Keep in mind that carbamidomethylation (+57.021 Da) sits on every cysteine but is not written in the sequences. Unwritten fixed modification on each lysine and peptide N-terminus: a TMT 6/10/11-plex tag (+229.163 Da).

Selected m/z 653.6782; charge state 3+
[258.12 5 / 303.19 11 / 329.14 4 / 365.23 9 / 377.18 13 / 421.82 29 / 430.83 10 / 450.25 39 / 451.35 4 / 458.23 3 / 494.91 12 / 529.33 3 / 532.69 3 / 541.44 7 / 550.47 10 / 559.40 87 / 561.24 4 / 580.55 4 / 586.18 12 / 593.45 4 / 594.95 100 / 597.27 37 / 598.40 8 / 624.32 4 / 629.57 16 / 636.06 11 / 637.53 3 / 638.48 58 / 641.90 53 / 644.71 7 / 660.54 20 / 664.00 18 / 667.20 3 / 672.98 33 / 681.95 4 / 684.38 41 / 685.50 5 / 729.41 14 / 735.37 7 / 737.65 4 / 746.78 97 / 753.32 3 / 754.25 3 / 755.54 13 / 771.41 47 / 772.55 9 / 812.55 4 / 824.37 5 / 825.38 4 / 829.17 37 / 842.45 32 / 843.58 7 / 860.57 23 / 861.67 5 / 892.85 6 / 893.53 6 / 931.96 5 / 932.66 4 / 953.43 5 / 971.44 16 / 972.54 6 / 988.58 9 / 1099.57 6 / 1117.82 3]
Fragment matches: y2 +QR 303.19, y3 +F 450.25, y4 +F 597.27, y5 +S 684.38, y6 +S 771.41, y7 +A 842.45, y7^2+ 421.82, y8 +E 971.44, b1 +F 377.18, b3 +PS 561.24, b4 +V 660.54, b6 +SL 860.57, b6^2+ 430.83, b7 +Q 988.58, b7^2+ 494.91, b8^2+ +E 559.40, b9^2+ +A 594.95, b10^2+ +S 638.48, b11^2+ +S 681.95, b12^2+ +F 755.54, b13^2+ +F 829.17, y6-H2O 753.32, y8-H2O 953.43, b5-H2O 729.41, b10-H2O^2+ 629.57, b11-H2O^2+ 672.98, y9^2+ or b8-H2O^2+ 550.47, y3 M+1 451.35, y4 M+1 598.40, y5 M+1 685.50, y6 M+1 772.55, y7 M+1 843.58, b6 M+1 861.67, y8 M+1 972.54
First choice: FPSVSLQEASSFFQR
ID confidence: 99%
Modified residues: only the fixed ones | Theoretical neutral mass: 1958.0101 Da | Error: +1.4 ppm | Matched intensity: 71% | Bond coverage: 11 of 14 | From protein: Proline-rich protein 4 (PRR4, Q16378) | Position in protein: 107-121 | Measured neutral mass: 1958.013 Da | Residues whose order the peaks leave open: P2-S3, S5-L6, Q14-R15

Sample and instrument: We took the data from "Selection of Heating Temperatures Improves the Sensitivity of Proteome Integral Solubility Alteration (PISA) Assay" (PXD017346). Sampled organism(s): Homo sapiens. Sample details: material: cell line lysate. Cleaved with trypsin. Instrument: Orbitrap Fusion; fragmentation: CID. Low-resolution MS/MS; allow 0.5 m/z on fragment masses.